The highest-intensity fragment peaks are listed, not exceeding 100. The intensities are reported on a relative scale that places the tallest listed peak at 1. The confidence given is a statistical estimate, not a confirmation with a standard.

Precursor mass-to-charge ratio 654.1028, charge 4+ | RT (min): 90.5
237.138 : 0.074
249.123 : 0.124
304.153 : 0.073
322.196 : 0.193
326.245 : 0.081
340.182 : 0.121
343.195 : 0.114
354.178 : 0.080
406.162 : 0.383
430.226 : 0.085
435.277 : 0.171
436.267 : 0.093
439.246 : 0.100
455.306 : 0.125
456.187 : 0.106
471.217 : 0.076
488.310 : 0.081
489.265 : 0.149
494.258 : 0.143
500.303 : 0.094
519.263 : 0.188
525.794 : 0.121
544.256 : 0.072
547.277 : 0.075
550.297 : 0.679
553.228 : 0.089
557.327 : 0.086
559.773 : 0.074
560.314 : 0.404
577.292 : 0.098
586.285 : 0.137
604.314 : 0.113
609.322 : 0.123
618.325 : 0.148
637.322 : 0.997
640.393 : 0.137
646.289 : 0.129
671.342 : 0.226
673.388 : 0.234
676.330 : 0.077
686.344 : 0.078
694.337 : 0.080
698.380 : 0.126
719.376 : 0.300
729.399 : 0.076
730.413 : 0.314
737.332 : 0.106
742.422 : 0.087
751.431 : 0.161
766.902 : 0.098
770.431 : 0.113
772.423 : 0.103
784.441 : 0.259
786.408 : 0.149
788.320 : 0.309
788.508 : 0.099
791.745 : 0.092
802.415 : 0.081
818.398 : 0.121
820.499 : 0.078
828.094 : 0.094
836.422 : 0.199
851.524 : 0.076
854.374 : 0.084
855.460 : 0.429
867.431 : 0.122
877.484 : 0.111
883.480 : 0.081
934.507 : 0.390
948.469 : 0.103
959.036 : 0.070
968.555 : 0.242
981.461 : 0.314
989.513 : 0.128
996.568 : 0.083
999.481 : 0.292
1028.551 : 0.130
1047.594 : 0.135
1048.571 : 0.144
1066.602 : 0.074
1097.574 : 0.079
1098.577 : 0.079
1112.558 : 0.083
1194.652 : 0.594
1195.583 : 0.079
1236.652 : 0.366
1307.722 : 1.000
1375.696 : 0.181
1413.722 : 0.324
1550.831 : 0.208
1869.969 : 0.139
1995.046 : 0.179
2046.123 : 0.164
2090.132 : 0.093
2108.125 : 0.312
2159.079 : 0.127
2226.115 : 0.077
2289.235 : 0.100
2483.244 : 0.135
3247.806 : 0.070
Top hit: IQTYLQSTKPIIDLYEEM[+15.9949]GKVK (fairly high, 90%)
Modified residues: oxidation on M18
Formula: C118H193N27O37S
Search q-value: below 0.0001
From protein: UMP-CMP kinase (CMPK1, P30085)
Residues: 152-173
Taxon: Homo sapiens
Annotated peaks:
343.195 b_3
560.314 y_14+++
729.399 b_6-H2O
742.422 b_13-H2O++
751.431 b_13++
766.902 y_13-H2O++
772.423 y_7-CH4SO
818.398 y_7-H2O
836.422 y_7
981.461 y_8-H2O
989.513 y_17-NH3++
999.481 y_8
1048.571 y_9-CH4SO
1112.558 y_9
1550.831 y_13
1995.046 y_17
2090.132 y_18-H2O
2108.125 y_18
2483.244 y_21-NH3

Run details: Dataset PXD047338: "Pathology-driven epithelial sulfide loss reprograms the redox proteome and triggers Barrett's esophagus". The sample analysed here came from Homo sapiens. Sample details: material: esophageal biopsy. The peptides come from proteins digested with trypsin. Measured on timsTOF Pro 2.